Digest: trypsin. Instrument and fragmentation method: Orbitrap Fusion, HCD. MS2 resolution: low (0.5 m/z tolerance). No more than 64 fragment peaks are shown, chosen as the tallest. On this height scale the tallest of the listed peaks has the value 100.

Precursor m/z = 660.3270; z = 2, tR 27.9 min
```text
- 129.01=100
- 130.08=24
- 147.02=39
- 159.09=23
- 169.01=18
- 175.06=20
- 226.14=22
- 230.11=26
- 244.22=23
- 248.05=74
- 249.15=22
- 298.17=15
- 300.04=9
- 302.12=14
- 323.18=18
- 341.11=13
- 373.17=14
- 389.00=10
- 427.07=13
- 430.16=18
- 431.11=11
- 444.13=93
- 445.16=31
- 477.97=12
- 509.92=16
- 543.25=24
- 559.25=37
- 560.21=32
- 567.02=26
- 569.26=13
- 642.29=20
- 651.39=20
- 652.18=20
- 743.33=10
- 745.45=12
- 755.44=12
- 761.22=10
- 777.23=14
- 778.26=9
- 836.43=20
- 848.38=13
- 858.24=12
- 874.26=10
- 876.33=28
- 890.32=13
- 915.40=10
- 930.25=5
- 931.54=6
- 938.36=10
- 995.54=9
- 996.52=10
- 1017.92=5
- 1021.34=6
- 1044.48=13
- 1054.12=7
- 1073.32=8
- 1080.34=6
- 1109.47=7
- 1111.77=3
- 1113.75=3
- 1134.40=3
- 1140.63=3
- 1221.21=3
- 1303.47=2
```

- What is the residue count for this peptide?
  The peptide is 11 residues long.

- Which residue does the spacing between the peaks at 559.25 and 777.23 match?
  For a gap of 217.98, the match is tryptophan (W) with dioxidation, with residue mass 218.07.

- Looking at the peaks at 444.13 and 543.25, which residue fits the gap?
  The residue matching the gap of 99.12 is valine (V), residue mass 99.07.

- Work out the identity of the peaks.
  y1-H2O = 129.01; y4 = 444.13; y2 = 248.05; y1 = 147.02; b5 = 559.25; y4 isotope = 445.16; b7 = 876.33; y2-H2O = 230.11; y5 = 543.25; a2 = 159.09; prec-H2O++ = 651.39; b4 = 430.16; b2-H2O = 169.01; y8++ = 509.92; b6 = 777.23; b3 = 302.12; y7 = 890.32; b7-H2O = 858.24; y6-H2O = 743.33; y6 = 761.22; b6 isotope = 778.26

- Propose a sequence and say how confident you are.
  ADDKEW[Dioxidation]VPVTK (probable, 90%)